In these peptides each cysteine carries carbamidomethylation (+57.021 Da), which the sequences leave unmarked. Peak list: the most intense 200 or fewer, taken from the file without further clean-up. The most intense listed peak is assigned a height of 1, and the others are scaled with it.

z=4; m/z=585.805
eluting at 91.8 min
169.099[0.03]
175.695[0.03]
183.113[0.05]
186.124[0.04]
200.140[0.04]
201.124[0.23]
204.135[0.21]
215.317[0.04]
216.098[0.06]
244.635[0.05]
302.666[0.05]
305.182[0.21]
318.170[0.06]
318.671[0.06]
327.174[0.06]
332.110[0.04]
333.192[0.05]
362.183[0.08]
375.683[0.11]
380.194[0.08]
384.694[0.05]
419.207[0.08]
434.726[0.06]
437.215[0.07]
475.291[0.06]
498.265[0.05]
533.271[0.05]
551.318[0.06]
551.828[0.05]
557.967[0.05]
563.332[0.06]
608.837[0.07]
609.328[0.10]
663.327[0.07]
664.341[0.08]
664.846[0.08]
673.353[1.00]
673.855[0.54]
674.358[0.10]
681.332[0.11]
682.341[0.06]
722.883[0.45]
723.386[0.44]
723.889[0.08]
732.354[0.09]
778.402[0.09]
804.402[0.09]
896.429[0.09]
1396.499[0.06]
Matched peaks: 186.12: y(2)-H2O+, 201.12: y(4)-NH3++, 204.14: y(2)+, 216.10: int(SQ), 302.67: y(6)++, 305.18: y(3)+, 362.18: b(3)-H2O+, 375.68: b(7)-H2O++, 380.19: b(3)+, 384.69: b(7)++, 419.21: b(4)-H2O+, 437.22: b(4)+, 475.29: y(5)+, 551.32: y(10)++, 608.84: y(11)++, 663.33: b(6)-H2O+, 664.34: y(12)-H2O++, 664.85: y(12)-H2O++ isotope, 673.35: y(12)++, 673.86: y(12)++ isotope, 674.36: y(12)++ 2nd isotope, 681.33: b(6)+, 682.34: b(6)+ isotope, 722.88: y(13)++, 723.39: y(13)++ isotope, 723.89: y(13)++ 2nd isotope, 732.35: b(13)-H2O++, 778.40: y(14)-NH3++, 896.43: b(8)+
Rank 1: ELHGPFSQVEDLERVEGITGK, confident, 99%
PTMs: none | Matched intensity: 81%

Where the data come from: Sampled organism(s): Homo sapiens. The sample: treatment: SP1 motif DNA; method: label-free; reduction/alkylation: DTT and iodoacetamide. Proteolytic enzyme: trypsin. MS2 fragmentation method: HCD.